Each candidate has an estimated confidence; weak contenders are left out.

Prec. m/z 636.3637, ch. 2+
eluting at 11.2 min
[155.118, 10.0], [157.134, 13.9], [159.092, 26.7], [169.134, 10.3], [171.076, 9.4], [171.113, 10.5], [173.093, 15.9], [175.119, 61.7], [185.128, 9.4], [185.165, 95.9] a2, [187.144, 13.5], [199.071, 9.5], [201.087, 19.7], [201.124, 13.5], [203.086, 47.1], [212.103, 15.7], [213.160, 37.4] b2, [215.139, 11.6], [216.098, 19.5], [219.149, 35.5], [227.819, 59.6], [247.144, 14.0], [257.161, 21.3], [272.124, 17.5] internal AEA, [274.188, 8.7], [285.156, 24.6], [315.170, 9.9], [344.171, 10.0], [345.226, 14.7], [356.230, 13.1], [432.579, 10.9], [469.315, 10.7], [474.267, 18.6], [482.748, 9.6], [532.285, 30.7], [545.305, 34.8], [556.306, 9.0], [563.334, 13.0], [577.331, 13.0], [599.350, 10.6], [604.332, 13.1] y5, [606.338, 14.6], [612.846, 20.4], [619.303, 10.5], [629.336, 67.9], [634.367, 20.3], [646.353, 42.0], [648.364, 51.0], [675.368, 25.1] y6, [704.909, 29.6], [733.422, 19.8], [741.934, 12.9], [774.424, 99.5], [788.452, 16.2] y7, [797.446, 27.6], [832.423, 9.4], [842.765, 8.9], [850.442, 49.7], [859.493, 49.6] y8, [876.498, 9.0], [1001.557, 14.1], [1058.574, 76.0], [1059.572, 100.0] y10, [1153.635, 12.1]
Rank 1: LVAEAIASQLEK (high, 90%)
Calculated mass: 1270.7133 Da
Matched intensity: 22%
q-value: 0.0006

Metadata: Proteins were subjected to digestion with trypsin. The experiment used Orbitrap Exploris 240 as its mass spectrometer.